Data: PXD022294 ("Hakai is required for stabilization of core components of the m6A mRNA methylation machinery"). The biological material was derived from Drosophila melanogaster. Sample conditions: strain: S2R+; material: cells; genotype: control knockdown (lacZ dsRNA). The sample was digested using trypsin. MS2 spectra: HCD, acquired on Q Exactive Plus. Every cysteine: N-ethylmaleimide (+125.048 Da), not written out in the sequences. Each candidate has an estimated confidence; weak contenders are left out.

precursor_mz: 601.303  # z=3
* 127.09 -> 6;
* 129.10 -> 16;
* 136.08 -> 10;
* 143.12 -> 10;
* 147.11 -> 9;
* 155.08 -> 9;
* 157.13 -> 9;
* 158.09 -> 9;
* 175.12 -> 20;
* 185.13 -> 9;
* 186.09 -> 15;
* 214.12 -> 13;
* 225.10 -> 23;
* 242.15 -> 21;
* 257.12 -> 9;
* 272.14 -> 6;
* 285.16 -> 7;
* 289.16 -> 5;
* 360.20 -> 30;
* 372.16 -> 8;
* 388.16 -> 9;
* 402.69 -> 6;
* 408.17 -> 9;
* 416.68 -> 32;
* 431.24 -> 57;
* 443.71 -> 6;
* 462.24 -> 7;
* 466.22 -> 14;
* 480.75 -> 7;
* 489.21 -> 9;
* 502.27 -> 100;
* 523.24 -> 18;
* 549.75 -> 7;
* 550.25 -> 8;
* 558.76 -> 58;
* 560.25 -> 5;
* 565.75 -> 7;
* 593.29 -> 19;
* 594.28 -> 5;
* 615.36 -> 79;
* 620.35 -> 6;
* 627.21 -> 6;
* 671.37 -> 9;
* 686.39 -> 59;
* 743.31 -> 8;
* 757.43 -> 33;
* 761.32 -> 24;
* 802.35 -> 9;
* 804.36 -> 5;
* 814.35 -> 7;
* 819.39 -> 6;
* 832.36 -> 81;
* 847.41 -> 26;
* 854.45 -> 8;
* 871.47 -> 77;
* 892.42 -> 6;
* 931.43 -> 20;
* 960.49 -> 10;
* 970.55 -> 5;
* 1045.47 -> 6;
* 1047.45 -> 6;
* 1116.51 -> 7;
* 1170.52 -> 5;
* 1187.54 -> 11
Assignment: SHYTASNAVNAALAAANR
Conf.: high, 99%
Other contenders: none
PTMs: none
Chemical formula: C75H120N26O26
Explained intensity: 82%
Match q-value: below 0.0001
Neutral mass: 1800.887 Da
Order not fixed by the main ion series: S1-H2, S6-N7
Annotated peaks: 175.12 (y_1), 289.16 (y_2), 360.20 (y_3), 431.24 (y_4), 502.27 (y_5), 615.36 (y_6), 686.39 (y_7), 757.43 (y_8), 871.47 (y_9), 970.55 (y_10), 225.10 (b_2), 388.16 (b_3), 489.21 (b_4), 560.25 (b_5), 761.32 (b_7), 832.36 (b_8), 416.68 (b_8++), 931.43 (b_9), 466.22 (b_9++), 1045.47 (b_10), 523.24 (b_10++), 1116.51 (b_11), 558.76 (b_11++), 1187.54 (b_12), 594.28 (b_12++), 158.09 (y_1-NH3), 272.14 (y_2-NH3), 854.45 (y_9-NH3), 743.31 (b_7-H2O), 372.16 (b_7-H2O++), 814.35 (b_8-H2O), 408.17 (b_8-NH3++), 549.75 (b_11-H2O++), 550.25 (b_11-NH3++), 1170.52 (b_12-NH3), 804.36 (a_8), 157.13 (internal AL-CO), 185.13 (internal AL), 186.09 (internal NA), 214.12 (internal VN), 257.12 (internal NAA), 285.16 (internal NAV), 136.08 (Imm-Y)